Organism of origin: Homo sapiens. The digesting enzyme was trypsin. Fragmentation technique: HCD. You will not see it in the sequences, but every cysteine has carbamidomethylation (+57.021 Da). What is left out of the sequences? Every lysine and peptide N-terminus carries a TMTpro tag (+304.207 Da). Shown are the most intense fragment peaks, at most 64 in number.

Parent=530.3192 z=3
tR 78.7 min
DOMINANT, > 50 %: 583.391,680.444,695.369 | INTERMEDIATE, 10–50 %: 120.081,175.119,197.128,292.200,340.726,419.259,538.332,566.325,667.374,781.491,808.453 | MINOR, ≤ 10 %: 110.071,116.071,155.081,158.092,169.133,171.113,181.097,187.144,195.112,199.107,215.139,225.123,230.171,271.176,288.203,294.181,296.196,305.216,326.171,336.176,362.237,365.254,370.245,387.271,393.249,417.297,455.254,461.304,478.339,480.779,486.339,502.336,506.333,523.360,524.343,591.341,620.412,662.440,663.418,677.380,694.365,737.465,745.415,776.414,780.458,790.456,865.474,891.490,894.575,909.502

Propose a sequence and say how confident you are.
1. GGFEITPPVVLR: 0.99

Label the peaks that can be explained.
y1 (175.119) | y2 (288.203) | y3 (387.271) | y4 (486.339) | y5 (583.391) | y5^2 (292.200) | y6 (680.444) | y6^2 (340.726) | y7 (781.491) | y8 (894.575) | b1 (362.237) | b2 (419.259) | b3 (566.325) | b4 (695.369) | b5 (808.453) | b6 (909.502) | y1-17 (158.092) | y2-17 (271.176) | y3-17 (370.245) | y6-17 (663.418) | b6-18 (891.490) | a3 (538.332) | a4 (667.374) | a5 (780.458) | int PV-28 (169.133) | int TP-28 (171.113) | int TP-18 (181.097) | int IT-28 (187.144) | int PP (195.112) | int PV (197.128) | int TP (199.107) | int IT (215.139) | int PPV (294.181) | int PVV (296.196) | int PPVV (393.249) | int PPVVL (506.333) | F immonium (120.081) | intact tag (305.216)

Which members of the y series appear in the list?
y1, y2, y3, y4, y5, y6, y7 and y8.

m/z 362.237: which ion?
At m/z 362.237 the ion is b1, which denotes the first residue (G), charge 1+.